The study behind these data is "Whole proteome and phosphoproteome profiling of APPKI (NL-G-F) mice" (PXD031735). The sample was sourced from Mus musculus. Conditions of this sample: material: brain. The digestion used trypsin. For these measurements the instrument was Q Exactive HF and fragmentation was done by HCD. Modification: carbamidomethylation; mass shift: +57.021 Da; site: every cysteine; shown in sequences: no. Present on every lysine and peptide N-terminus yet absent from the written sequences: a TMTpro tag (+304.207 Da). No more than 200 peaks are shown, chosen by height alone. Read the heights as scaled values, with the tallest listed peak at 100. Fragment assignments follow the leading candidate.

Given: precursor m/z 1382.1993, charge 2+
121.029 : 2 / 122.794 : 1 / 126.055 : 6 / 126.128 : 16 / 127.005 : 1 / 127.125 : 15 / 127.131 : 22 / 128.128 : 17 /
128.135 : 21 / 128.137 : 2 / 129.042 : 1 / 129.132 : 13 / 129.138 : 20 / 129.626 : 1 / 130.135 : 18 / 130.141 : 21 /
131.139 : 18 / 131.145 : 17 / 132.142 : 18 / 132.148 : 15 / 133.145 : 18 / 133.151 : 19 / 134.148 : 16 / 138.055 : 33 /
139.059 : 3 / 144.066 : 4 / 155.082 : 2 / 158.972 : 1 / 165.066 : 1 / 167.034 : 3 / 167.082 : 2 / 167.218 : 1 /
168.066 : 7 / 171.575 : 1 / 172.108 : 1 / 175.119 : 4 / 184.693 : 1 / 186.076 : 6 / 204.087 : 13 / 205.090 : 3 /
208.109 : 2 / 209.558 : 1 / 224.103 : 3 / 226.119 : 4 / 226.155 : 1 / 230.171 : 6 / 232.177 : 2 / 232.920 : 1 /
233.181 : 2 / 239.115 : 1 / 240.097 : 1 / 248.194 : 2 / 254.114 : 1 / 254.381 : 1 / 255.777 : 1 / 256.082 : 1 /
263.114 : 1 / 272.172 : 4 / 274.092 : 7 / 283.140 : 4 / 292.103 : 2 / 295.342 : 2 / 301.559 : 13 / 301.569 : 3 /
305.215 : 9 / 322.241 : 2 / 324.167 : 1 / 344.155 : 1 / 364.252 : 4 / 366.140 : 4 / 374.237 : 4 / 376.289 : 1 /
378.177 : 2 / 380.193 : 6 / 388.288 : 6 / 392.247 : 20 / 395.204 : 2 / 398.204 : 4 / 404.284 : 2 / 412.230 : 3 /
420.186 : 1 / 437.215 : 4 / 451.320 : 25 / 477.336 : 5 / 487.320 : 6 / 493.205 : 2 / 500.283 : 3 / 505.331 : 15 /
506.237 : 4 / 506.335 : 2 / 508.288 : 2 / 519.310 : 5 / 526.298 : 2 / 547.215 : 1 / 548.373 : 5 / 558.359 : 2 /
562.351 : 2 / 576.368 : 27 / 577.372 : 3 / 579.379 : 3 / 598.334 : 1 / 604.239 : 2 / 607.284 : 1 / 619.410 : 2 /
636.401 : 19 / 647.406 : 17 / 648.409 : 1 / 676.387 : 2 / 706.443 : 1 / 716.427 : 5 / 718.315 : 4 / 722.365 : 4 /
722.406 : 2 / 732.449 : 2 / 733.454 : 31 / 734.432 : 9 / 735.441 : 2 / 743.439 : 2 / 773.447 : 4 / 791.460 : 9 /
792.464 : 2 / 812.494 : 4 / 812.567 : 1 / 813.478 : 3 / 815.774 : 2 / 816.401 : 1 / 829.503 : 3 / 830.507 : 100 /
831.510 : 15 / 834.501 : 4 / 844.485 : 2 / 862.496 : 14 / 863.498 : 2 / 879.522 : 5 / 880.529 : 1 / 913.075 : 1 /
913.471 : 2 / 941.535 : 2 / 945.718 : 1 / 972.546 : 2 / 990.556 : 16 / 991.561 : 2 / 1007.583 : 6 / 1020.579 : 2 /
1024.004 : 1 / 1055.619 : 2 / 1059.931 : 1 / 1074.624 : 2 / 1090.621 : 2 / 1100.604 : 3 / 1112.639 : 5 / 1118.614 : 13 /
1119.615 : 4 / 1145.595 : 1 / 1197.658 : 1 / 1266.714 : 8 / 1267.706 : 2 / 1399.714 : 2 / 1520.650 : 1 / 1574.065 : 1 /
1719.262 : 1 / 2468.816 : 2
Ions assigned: 126.13: reporter ion | 127.13: reporter ion | 127.13: reporter ion | 128.13: reporter ion | 128.14: reporter ion | 128.14: reporter ion | 129.13: reporter ion | 129.14: reporter ion | 130.14: reporter ion | 130.14: reporter ion | 131.14: reporter ion | 131.15: reporter ion | 132.14: reporter ion | 132.15: reporter ion | 133.15: reporter ion | 133.15: reporter ion | 134.15: reporter ion | 155.08: int PG | 226.12: int QP | 283.14: int GPQ | 305.22: cleaved tag | 344.16: int SGAQ | 364.25: a1 | 380.19: int GPQP | 392.25: b1 | 437.22: int PGGPQ | 451.32: y1 | 477.34: a2 | 487.32: b2-H2O | 505.33: b2 | 506.34: b2 isotope | 548.37: a3 | 558.36: b3-H2O | 562.35: y2-NH3 | 576.37: b3 | 577.37: b3 isotope | 579.38: y2 | 619.41: a4 | 636.40: y3 | 647.41: b4 | 648.41: b4 isotope | 706.44: a5 | 716.43: b5-H2O | 733.45: y4 | 734.43: b5 | 735.44: b5 isotope | 773.45: b6-H2O | 791.46: b6 | 792.46: b6 isotope | 813.48: y5-NH3 | 830.51: y5 | 831.51: y5 isotope | 834.50: a7 | 844.49: b7-H2O | 862.50: b7 | 863.50: b7 isotope | 941.54: y6-NH3 | 972.55: b8-H2O | 990.56: b8 | 991.56: b8 isotope | 1055.62: y7 | 1090.62: a9 | 1100.60: b9-H2O | 1112.64: y8 | 1118.61: b9 | 1119.62: b9 isotope | 1197.66: b10-H2O | 1266.71: y10 | 1267.71: y10 isotope | 1399.71: b12-H3PO4
Rank 1: SLAASGAQQPDS[+79.9663]PGGPQPPGQK, 0.99
PTMs: phosphorylation on S12
Chemical formula: C103[13C]14H190N29[15N]4O41P
Monoisotopic mass: 2762.3886 Da
Intensity explained: 73%
Backbone bonds with an ion: 17 of 21
Protein: Intracellular hyaluronan-binding protein 4 (Habp4, Q9JKS5)
Protein's organism: Mus musculus